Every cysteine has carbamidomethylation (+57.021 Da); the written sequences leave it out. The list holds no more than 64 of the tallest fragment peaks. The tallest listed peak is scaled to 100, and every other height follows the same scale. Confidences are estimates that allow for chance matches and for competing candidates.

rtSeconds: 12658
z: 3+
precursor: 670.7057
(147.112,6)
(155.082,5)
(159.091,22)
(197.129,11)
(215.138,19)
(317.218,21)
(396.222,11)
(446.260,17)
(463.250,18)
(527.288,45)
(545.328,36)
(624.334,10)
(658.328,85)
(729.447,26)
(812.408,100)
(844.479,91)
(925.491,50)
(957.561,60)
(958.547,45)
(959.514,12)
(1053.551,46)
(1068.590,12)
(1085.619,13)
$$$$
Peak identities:
| m/z | ion |
|---|---|
| 147.112 | y1 |
| 155.082 | int. PG |
| 317.218 | y3 |
| 396.222 | int. PGLQ |
| 446.260 | y4 |
| 463.250 | b8++ |
| 527.288 | b4 |
| 545.328 | y5 |
| 624.334 | int. PGLQLD |
| 658.328 | b5 |
| 729.447 | y7 |
| 812.408 | b7 |
| 844.479 | y8 |
| 925.491 | b8 |
| 957.561 | y9 |
| 1053.551 | b9 |
| 1068.590 | y10-NH3 |
| 1085.619 | y10 |
Best candidate: LRQEMPGLQLDALVEGLK (99%)
Modifications: none; Molecular formula: C88H152N24O27S; Intensity explained: 86%; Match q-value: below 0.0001; From protein: Peptidyl-prolyl cis-trans isomerase (fkl, Q88RE0); Organism: Pseudomonas putida; Neutral mass: 2009.095 Da

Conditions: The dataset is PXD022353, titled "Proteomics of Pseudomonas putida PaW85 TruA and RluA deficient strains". The material is from Pseudomonas putida KT2440. Sample conditions: strain: PaW85 (KT2440 isogenic); material: whole cells; genotype: truA deletion; medium: M9 glucose + casamino acids; time: mid-log phase. Cleavage enzyme: trypsin. Spectra were acquired on LTQ Orbitrap XL.